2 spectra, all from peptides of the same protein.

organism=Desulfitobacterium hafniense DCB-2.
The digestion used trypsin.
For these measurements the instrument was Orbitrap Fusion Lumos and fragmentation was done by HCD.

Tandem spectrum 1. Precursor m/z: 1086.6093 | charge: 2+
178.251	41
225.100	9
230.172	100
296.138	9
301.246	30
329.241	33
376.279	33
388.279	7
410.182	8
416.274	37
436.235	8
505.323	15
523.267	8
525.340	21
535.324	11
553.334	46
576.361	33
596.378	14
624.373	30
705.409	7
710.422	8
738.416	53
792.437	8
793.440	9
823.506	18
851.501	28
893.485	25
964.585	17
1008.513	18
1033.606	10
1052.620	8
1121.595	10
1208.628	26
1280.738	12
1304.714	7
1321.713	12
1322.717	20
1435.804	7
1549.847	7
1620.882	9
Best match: (+229.16)-VSHANILSIDTSEAEK(+229.16)
Estimated probability: 99%
Interpreted peaks: 225.10 int(SH), 230.17 tag ion, 296.14 int(SHA), 301.25 a(1), 329.24 b(1), 376.28 y(1), 388.28 a(2), 410.18 int(SHAN), 416.27 b(2), 436.24 int(HANI), 505.32 y(2), 525.34 a(3), 535.32 b(3)-H2O, 553.33 b(3), 576.36 y(3), 596.38 a(4), 624.37 b(4), 705.41 y(4), 710.42 a(5), 738.42 b(5), 792.44 y(5), 793.44 y(5) isotope, 823.51 a(6), 851.50 b(6), 893.49 y(6), 964.59 b(7), 1008.51 y(7), 1033.61 b(8)-H2O, 1121.60 y(8), 1208.63 y(9), 1321.71 y(10)

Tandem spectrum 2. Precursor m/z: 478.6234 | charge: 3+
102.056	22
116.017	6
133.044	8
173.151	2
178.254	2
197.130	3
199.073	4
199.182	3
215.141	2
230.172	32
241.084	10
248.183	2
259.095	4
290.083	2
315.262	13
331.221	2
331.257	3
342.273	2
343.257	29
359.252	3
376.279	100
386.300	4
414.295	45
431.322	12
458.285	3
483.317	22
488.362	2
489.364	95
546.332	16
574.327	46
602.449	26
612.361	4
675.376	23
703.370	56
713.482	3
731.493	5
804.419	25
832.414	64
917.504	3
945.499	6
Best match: (+229.16)-IAC(+57.02)EELLK(+229.16)
Estimated probability: 99%
Interpreted peaks: 102.06 imm E, 133.04 imm C(cam), 230.17 tag ion, 241.08 int(EE-H2O), 259.10 int(EE), 290.08 int(C(+57.02)E), 315.26 a(1), 343.26 b(1), 359.25 y(1)-NH3, 376.28 y(1), 386.30 a(2), 414.30 b(2), 489.36 y(2), 546.33 a(3), 574.33 b(3), 602.45 y(3), 675.38 a(4), 703.37 b(4), 713.48 y(4)-H2O, 731.49 y(4), 804.42 a(5), 832.41 b(5), 917.50 a(6), 945.50 b(6)

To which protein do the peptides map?
Aldehyde oxidase and xanthine dehydrogenase molybdopterin binding (Dhaf_3146, B8G1B6).

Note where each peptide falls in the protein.
VSHANILSIDTSEAEK (217-232), IACEELLK (710-717).

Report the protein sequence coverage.
The covered part amounts to 24 of 910 residues (3%).